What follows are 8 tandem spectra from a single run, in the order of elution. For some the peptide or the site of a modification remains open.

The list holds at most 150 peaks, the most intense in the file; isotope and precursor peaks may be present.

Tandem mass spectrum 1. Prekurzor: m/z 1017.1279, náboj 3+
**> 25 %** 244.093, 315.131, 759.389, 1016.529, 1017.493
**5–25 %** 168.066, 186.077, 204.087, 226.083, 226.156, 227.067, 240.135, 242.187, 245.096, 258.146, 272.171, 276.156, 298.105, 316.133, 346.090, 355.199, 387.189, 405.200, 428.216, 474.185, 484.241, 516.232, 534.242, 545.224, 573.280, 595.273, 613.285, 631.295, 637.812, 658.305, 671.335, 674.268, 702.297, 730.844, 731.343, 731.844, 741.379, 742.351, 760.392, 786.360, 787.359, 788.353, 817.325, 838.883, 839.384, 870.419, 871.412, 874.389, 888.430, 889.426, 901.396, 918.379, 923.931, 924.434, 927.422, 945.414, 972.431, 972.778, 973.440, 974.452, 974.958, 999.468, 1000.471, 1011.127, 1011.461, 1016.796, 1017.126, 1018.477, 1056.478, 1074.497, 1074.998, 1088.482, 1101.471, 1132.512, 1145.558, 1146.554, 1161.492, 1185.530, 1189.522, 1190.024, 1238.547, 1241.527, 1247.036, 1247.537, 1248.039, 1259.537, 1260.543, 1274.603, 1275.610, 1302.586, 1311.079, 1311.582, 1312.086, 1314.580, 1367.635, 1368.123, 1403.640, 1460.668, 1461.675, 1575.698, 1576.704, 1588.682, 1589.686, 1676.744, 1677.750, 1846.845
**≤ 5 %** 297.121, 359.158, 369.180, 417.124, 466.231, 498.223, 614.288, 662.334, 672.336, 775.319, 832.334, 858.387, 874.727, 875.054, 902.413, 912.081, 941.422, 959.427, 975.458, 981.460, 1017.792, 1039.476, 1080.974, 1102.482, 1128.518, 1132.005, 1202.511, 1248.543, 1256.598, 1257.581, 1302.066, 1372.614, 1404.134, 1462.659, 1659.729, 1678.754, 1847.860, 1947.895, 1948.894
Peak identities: no ion series assigned
Sequence: no peptide assigned
Measured neutral mass: 3048.362 Da

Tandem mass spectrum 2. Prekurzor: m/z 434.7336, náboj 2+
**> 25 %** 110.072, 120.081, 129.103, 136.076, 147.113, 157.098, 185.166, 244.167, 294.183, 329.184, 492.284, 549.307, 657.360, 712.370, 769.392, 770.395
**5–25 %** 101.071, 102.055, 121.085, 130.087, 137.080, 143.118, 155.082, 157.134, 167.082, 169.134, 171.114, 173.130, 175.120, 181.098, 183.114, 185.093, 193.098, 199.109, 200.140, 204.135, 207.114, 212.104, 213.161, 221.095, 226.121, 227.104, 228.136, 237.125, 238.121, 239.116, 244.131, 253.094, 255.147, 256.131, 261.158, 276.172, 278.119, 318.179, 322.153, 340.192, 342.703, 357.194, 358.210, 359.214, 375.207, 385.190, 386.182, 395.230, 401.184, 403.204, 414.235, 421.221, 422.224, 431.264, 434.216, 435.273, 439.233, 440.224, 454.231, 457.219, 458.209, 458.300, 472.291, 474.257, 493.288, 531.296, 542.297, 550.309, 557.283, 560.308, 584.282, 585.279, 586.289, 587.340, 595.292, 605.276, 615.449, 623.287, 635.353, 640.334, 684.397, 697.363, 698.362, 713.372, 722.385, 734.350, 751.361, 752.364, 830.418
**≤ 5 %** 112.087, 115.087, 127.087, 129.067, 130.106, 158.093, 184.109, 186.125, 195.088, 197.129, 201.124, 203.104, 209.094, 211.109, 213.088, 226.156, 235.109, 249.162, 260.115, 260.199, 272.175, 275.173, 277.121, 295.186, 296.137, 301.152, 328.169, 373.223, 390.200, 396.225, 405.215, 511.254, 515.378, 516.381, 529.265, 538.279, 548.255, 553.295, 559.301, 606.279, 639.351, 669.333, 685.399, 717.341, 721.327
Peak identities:
147.113,y1
294.183,y2
395.230,y3
492.284,y4
549.307,y5
712.370,y6
769.392,y7
157.098,b2
130.087,y1-NH3
276.172,y2-H2O
531.296,y5-H2O
129.103,a2
238.121,int(GPT-H2O)
256.131,int(GPT)
120.081,Imm-F
136.076,Imm-Y
121.085,Imm-F 13C
130.106,a2 13C
137.080,Imm-Y 13C
295.186,y2 13C
493.288,y4 13C
550.309,y5 13C
713.372,y6 13C
770.395,y7 13C
Sequence: VGYGPTFK
Conf.: confident
PTMs: none | Elemental formula: C42H61N9O11 | Mass error: +4.1 ppm | Measured neutral mass: 867.453 Da | Cleavage: one end was not made by the enzyme

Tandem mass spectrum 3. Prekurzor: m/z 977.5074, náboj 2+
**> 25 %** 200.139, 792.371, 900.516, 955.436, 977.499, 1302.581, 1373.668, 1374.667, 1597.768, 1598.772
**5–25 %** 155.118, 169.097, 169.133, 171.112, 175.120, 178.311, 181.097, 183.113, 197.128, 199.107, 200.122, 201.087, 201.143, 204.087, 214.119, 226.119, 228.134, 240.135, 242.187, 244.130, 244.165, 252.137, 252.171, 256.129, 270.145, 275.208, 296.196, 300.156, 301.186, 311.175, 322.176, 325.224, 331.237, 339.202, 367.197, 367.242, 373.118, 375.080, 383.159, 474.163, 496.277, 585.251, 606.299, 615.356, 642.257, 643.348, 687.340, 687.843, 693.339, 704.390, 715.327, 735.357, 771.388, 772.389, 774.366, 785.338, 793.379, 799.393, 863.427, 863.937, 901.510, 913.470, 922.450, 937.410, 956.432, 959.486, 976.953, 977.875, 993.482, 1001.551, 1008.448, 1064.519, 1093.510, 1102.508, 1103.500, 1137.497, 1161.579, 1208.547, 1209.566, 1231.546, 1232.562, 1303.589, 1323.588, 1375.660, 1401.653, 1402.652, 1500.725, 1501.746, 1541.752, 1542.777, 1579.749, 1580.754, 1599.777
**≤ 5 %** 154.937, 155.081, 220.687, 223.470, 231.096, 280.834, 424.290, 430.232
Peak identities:
331.237,y3
704.390,y7
900.516,y9
1001.551,y10
1161.579,y11
1373.668,y13
687.340,y13^2
1541.752,y15
771.388,y15^2
214.119,b3
311.175,b4
242.187,y2-H2O
774.366,b9-H2O
687.843,y13^2 13C
1374.667,y13 13C
1375.660,y13 13C2
Sequence: AAAPTPAPDC[Carbamidomethyl]TPVNSATALK picked at isotope +1
Conf.: probable
PTMs: carbamidomethylation on C10 | Elemental formula: C83H137N23O29S | Measured neutral mass: 1953.000 Da (M+1 peak)

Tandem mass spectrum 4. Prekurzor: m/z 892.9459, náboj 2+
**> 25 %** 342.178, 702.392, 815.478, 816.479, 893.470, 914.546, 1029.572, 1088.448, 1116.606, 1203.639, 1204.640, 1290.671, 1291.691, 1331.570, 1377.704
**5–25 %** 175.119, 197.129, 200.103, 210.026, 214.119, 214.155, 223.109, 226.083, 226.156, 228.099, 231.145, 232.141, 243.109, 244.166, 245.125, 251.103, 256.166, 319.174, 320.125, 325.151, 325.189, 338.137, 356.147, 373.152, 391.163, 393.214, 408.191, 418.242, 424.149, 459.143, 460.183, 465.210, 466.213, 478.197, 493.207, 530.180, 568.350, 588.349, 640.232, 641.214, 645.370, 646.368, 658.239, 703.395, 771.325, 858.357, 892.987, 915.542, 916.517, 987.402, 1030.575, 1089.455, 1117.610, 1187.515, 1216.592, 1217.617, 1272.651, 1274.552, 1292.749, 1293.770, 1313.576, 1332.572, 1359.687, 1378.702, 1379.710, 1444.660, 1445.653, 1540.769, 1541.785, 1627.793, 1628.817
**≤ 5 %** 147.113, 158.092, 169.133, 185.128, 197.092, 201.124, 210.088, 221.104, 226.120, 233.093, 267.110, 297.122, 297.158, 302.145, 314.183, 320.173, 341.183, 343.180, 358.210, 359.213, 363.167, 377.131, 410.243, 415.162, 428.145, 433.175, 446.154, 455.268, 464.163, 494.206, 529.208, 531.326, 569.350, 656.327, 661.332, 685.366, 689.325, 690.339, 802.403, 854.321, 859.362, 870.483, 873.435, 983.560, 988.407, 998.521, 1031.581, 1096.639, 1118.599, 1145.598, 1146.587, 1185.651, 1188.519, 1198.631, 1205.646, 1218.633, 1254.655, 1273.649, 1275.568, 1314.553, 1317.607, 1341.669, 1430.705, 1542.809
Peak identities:
175.119,y1
232.141,y2
319.174,y3
418.242,y4
531.326,y5
588.349,y6
645.370,y7
702.392,y8
815.478,y9
914.546,y10
1029.572,y11
1116.606,y12
1203.639,y13
1290.671,y14
1377.704,y15
1540.769,y16
1627.793,y17
158.092,y1-NH3
302.145,y3-NH3
685.366,y8-NH3
1272.651,y14-H2O
1359.687,y15-H2O
223.109,int(SY-CO)
233.093,int(SY-H2O)
251.103,int(SY)
320.125,int(SYS-H2O)
338.137,int(SYS)
377.131,int(SSSD)
320.173,y3 13C
646.368,y7 13C
703.395,y8 13C
816.479,y9 13C
915.542,y10 13C
1030.575,y11 13C
1031.581,y11 13C2
1117.610,y12 13C
1204.640,y13 13C
1205.646,y13 13C2
1273.649,y14-H2O 13C
1378.702,y15 13C
1379.710,y15 13C2
1541.785,y16 13C
Sequence: RSYSSSSDVLGGGLVSGR picked at isotope +1
Conf.: probable
PTMs: none | Elemental formula: C73H122N24O28 | Measured neutral mass: 1783.877 Da (M+1 peak)

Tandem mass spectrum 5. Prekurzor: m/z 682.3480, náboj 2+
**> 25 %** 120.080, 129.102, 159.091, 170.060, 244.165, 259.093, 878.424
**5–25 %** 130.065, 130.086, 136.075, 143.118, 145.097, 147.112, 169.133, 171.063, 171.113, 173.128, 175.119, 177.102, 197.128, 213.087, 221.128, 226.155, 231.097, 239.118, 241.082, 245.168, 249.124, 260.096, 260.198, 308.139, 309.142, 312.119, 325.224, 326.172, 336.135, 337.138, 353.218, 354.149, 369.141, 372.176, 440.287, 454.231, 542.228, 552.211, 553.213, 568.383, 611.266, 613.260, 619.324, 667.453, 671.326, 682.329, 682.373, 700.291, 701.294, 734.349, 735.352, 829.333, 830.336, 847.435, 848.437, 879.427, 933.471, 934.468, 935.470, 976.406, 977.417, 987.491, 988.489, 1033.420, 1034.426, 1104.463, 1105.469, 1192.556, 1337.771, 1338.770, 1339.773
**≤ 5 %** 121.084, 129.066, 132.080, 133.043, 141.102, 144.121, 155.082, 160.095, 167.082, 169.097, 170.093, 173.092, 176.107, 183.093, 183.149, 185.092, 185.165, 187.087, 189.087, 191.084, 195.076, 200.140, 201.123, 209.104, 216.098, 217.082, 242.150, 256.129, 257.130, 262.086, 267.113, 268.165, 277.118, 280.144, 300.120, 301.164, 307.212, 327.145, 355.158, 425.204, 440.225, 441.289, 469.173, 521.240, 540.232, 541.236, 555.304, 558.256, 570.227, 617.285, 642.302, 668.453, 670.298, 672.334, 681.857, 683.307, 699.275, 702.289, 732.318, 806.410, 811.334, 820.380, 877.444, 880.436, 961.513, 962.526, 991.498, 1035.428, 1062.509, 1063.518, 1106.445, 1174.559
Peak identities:
147.112,y1
425.204,y3
540.232,y4
611.266,y5
878.424,y8
991.498,y9
259.093,b2
372.176,b3
129.102,y1-H2O
130.086,y1-NH3
241.082,b2-H2O
231.097,a2
136.075,Imm-Y
260.096,b2 13C
541.236,y4 13C
879.427,y8 13C
880.436,y8 13C2
Sequence: EEIIPVAADYDK picked at isotope +1
Conf.: confident
PTMs: none | Elemental formula: C61H95N13O22 | Measured neutral mass: 1362.681 Da (M+1 peak)

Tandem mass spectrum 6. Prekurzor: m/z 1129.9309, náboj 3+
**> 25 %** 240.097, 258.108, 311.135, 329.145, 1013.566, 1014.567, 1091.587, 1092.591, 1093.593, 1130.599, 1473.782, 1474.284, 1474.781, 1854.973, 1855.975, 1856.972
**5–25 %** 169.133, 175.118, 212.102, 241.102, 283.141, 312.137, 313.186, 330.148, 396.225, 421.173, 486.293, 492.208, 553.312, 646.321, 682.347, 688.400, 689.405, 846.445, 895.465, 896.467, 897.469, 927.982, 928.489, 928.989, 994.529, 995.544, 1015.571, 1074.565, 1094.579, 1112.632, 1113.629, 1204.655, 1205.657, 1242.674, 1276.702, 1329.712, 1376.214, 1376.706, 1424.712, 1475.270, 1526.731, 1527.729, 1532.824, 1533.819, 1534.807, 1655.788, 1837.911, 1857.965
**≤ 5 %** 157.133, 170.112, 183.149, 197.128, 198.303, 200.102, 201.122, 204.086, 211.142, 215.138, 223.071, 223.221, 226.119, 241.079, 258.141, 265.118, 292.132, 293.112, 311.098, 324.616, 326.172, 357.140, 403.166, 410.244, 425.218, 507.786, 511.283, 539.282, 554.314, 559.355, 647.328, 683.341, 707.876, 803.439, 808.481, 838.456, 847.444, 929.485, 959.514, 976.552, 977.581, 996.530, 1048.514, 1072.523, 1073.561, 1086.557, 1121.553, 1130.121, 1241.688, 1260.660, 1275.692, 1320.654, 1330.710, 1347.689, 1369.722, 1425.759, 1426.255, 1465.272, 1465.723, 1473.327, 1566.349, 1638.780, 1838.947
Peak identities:
175.118,y1
559.355,y5
688.400,y6
803.439,y7
1013.566,y9
1112.632,y10
1241.688,y11
1369.722,y12
258.108,b2
329.145,b3
539.282,b5
1532.824,b15
1854.973,b18
927.982,b18^2
1073.561,b20^2
995.544,y9-H2O
996.530,y9-NH3
240.097,b2-H2O
241.079,b2-NH3
311.135,b3-H2O
1329.712,b13-NH3
1837.911,b18-NH3
313.186,int(QAL)
326.172,int(EVP)
421.173,int(YQE)
241.102,b2-H2O 13C
312.137,b3-H2O 13C
330.148,b3 13C
689.405,y6 13C
928.489,b18^2 13C
928.989,b18^2 13C2
929.485,b18^2 13C3
1014.567,y9 13C
1015.571,y9 13C2
1113.629,y10 13C
1330.710,b13-NH3 13C
1533.819,b15 13C
1855.975,b18 13C
1856.972,b18 13C2
1857.965,b18 13C3
Sequence: EQALPVGGVELRPADPPQYQEVPLDEAVTLR picked at isotope +1
Conf.: probable
PTMs: none | Elemental formula: C150H240N40O49 | Measured neutral mass: 3386.771 Da (M+1 peak)

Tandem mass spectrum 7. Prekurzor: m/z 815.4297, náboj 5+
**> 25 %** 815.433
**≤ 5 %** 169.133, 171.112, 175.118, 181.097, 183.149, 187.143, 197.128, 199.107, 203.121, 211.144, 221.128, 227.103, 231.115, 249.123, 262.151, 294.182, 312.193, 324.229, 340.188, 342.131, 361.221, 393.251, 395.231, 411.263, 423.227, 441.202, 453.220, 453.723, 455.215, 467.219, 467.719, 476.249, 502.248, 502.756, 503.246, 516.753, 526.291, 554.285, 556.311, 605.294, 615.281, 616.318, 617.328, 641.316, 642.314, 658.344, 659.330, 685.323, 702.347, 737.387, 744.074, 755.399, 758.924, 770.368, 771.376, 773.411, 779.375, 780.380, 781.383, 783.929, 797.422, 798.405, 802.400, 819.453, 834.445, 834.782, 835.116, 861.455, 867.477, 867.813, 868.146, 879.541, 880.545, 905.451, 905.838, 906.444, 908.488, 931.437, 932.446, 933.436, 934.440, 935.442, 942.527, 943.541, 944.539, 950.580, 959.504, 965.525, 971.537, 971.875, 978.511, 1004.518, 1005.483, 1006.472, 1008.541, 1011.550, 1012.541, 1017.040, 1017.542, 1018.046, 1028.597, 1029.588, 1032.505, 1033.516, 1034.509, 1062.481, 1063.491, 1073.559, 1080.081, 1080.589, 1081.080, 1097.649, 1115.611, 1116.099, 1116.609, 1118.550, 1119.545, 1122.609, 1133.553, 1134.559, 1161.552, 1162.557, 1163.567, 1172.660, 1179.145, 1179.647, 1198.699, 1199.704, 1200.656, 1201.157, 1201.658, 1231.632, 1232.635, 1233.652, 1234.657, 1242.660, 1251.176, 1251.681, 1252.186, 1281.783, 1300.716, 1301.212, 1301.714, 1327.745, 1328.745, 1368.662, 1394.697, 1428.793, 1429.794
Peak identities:
294.182,y2
393.251,y3
197.128,y3^2
556.311,y4
879.541,y7
950.580,y8
1097.649,y9
1198.699,y10
1327.745,y11
1428.793,y12
1011.550,y18^2
1080.081,y19^2
1115.611,y20^2
744.074,y20^3
1200.656,y22^2
1251.176,y23^2
834.445,y23^3
1300.716,y24^2
867.477,y24^3
231.115,b2
502.248,b4
770.368,b7
933.436,b8
467.219,b8^2
1032.505,b9
516.753,b9^2
1161.552,b10
1242.660,y23-NH3^2
1017.040,b19-H2O^2
203.121,a2
1133.553,a10
312.193,int(PTI)
324.229,int(PIL)
411.263,int(PTIV)
467.719,b8^2 13C
771.376,b7 13C
834.782,y23^3 13C
835.116,y23^3 13C2
867.813,y24^3 13C
868.146,y24^3 13C2
880.545,y7 13C
934.440,b8 13C
935.442,b8 13C2
1017.542,b19-H2O^2 13C
1018.046,b19-H2O^2 13C2
1033.516,b9 13C
1080.589,y19^2 13C
1134.559,a10 13C
1162.557,b10 13C
1163.567,b10 13C2
1199.704,y10 13C
1201.157,y22^2 13C
1201.658,y22^2 13C2
1251.681,y23^2 13C
1252.186,y23^2 13C2
1301.212,y24^2 13C
1301.714,y24^2 13C2
1328.745,y11 13C
1429.794,y12 13C
Sequence: VMDRPGNYVEPTIVTGLAHNASIAHTETFAPILYVFK picked at isotope +1
Conf.: confident
PTMs: none | Elemental formula: C187H287N47O53S | Measured neutral mass: 4072.112 Da (M+1 peak)

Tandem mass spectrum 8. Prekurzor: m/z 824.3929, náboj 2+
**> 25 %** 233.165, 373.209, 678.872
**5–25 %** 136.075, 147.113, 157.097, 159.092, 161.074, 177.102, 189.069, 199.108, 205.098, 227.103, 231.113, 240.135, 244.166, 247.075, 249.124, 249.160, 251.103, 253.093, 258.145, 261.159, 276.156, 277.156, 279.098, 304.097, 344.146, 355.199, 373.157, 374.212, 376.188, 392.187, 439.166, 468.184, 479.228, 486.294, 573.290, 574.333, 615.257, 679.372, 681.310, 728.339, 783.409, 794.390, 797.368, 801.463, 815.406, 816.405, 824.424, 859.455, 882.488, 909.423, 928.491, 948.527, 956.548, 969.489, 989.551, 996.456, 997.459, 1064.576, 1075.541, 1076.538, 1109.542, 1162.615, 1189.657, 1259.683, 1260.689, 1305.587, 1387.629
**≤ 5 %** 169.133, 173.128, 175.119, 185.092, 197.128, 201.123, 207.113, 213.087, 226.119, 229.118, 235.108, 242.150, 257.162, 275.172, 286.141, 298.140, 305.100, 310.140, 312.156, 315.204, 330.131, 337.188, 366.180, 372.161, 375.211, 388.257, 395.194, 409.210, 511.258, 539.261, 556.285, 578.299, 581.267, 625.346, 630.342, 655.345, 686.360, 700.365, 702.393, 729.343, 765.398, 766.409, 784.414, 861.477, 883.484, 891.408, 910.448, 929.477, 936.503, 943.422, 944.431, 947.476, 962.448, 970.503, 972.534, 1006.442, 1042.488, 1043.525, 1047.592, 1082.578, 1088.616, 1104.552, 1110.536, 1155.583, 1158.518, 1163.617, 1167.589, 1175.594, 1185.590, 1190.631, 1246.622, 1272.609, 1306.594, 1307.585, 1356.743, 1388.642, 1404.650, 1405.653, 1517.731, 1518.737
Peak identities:
147.113,y1
479.228,y4
578.299,y5
681.310,y6
794.390,y7
909.423,y8
996.456,y9
1109.542,y10
1272.609,y11
261.159,b2
376.188,b3
539.261,b4
1387.629,b12
891.408,y8-H2O
233.165,a2
511.258,a4
136.075,Imm-Y
997.459,y9 13C
1110.536,y10 13C
1388.642,b12 13C
Sequence: FLDYLSDLCVSMNK
Conf.: confident
PTMs: none | Elemental formula: C73H114N16O23S2 | Mass error: +1.7 ppm | Measured neutral mass: 1646.771 Da

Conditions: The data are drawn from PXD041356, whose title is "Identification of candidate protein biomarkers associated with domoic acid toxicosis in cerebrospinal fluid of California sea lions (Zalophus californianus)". Taxonomy: Zalophus californianus. Recorded for this sample: material: cerebrospinal fluid; setting: stranded animals in rehabilitation, collected post-mortem. Proteins were proteolysed with trypsin. The instrument used was Orbitrap Fusion Lumos.